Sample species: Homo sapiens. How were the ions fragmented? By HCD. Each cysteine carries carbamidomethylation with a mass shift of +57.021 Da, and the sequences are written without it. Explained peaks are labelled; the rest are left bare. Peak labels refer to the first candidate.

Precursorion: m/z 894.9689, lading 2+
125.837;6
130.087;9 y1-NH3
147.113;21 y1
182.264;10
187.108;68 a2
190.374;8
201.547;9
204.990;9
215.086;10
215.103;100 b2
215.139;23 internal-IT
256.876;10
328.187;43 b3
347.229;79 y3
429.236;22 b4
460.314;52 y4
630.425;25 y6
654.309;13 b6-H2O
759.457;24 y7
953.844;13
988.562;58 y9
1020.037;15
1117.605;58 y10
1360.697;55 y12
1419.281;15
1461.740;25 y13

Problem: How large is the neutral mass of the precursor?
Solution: 1787.923 Da. Working: subtract the proton mass 1.00728 from the m/z, then multiply by 2.

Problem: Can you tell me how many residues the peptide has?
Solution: Number of residues: 16.

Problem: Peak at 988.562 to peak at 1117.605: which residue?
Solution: The residue mass of glutamate (E) is 129.043, which matches the gap of 129.043.

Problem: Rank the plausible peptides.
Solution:
* DVITDQETQEGIITVK, high, 99%

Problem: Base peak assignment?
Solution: What appears at m/z 215.103 is b2, namely the first 2 residues (DV), charge 1+.

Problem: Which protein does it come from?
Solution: Cadherin-6 (CDH6, P55285), residues 317 to 332.